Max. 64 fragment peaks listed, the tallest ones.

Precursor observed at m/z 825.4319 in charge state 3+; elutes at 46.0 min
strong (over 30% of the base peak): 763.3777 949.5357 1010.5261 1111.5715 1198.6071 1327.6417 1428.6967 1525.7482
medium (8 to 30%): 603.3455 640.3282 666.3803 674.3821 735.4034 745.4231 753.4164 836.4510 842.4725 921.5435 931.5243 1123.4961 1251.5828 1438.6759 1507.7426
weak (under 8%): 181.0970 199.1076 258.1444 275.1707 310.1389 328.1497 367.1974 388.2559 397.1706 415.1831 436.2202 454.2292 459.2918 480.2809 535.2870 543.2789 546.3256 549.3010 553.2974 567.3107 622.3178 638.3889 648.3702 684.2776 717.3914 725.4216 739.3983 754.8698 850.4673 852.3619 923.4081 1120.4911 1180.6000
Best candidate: LPPTASVSPVPTESTN(-17.03)APAAGSAIQK
Conf.: favoured
Annotation: 181.0970 int. PT-H2O, 199.1076 int. PT, 258.1444 y2-NH3, 275.1707 y2, 310.1389 int. PTE-H2O, 328.1497 int. PTE, 367.1974 int. PPTA, 388.2559 y3, 415.1831 int. PTES, 454.2292 int. PPTAS, 459.2918 y4, 480.2809 b5, 543.2789 int. PTASVS, 546.3256 y5, 549.3010 b6-H2O, 553.2974 int. PPTASV, 567.3107 b6, 603.3455 y6, 638.3889 a7, 648.3702 b7-H2O, 666.3803 b7, 674.3821 y7, 725.4216 a8, 735.4034 b8-H2O, 745.4231 y8, 753.4164 b8, 754.8698 y16-NH3^2+, 763.3777 y16^2+, 842.4725 y9, 850.4673 b9, 921.5435 a10, 931.5243 b10-H2O, 949.5357 b10, 1010.5261 y11, 1111.5715 y12, 1180.6000 y13-H2O, 1198.6071 y13, 1327.6417 y14, 1428.6967 y15, 1507.7426 y16-H2O, 1525.7482 y16

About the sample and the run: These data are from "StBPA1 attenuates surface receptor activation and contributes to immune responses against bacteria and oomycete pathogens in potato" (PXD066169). The sample derives from Solanum tuberosum. GST-StBPA incubated with MBP-StBAK1 kinase domain (30°C, 40 min); FASP digestion with DTT/IAM and trypsin; nanoAcquity nanoLC on a C18 column with a 65 min gradient; Q Exactive, data-dependent top-10 MS/MS. Experimental condition: material: recombinant protein (GST-StBPA) in vitro kinase reaction; treatment: MBP-StBAK1 kinase domain. Digestion enzyme: trypsin. Mass spectrometer used: Q Exactive.